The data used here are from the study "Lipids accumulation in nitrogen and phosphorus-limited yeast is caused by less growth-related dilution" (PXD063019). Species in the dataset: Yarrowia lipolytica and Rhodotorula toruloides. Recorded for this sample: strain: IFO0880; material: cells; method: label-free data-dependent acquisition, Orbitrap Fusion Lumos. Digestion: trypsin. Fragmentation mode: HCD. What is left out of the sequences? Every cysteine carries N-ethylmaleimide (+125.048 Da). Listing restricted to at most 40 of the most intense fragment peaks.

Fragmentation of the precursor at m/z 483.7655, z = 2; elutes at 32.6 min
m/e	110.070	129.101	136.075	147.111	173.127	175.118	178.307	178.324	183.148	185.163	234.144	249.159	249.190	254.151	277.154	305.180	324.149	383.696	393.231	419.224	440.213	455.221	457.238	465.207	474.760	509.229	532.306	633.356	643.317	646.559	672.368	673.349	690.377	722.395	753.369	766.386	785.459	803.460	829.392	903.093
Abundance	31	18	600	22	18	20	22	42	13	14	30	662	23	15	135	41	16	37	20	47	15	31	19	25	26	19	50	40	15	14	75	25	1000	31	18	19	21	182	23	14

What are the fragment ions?
y1+ +K: 147.111
y2+ +S: 234.144
y3+ +A: 305.180
y4+ +N: 419.224
y5+ +L: 532.306
y6+ +T: 633.356
y7+ +G: 690.377
y8+ +L: 803.460
b2+ +YL: 277.154
y1-H2O+: 129.101
y7-H2O+: 672.368
y7-NH3+: 673.349
y8-H2O++: 393.231
a2+: 249.159
precursor-H2O++: 474.760
Imm-Y: 136.075

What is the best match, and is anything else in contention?
YLGTLNASK (0.99)